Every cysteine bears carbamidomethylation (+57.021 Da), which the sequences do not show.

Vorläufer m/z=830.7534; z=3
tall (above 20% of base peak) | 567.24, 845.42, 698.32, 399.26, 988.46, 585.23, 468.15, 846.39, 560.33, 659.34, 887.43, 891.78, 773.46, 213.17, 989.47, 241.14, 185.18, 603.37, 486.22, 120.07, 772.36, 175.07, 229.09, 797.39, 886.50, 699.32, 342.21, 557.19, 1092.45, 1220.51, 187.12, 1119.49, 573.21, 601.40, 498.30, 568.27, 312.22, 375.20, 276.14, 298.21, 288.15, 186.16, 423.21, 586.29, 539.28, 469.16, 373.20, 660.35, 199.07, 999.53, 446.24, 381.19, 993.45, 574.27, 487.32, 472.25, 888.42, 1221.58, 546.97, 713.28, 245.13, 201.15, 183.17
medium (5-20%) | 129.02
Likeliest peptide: [Delta:H(2)C(2)]-VDTGSVLVESAGETMTDIVNAVTR, probability 90%
Theoretical neutral mass: 2489.2319 Da; Share of listed intensity explained: 54%; Cleavages seen: 17 of 23; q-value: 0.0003; Order not fixed by the main ion series: V1-D2, G4-S5, E9-E13
Interpreted peaks:
- 175.07: y1
- 213.17: a2
- 241.14: b2
- 276.14: y2
- 342.21: b3
- 375.20: y3
- 381.19: b4-H2O
- 399.26: b4 or b8^2
- 446.24: y4
- 468.15: b5-H2O
- 469.16: b5-H2O iso1
- 486.22: b5
- 560.33: y5
- 567.24: b6-H2O
- 568.27: b6-H2O iso1
- 585.23: b6
- 586.29: b6 iso1
- 659.34: y6
- 660.35: y6 iso1
- 698.32: b7
- 699.32: b7 iso1
- 772.36: y7
- 797.39: b8
- 887.43: y8
- 888.42: y8 iso1
- 988.46: y9
- 989.47: y9 iso1
- 1119.49: y10
- 1220.51: y11
- 1221.58: y11 iso1

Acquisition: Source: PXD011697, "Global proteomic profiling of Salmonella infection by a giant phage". Species sampled: Salmonella phage SPN3US. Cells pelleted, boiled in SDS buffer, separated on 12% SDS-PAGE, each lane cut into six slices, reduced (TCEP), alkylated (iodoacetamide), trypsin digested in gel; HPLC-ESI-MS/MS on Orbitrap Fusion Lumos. Experimental condition: material: cells; medium: M9CA medium with glucose. Cleavage enzyme: trypsin. Data were collected on Orbitrap Fusion Lumos. Fragment m/z values are accurate only to about 0.5.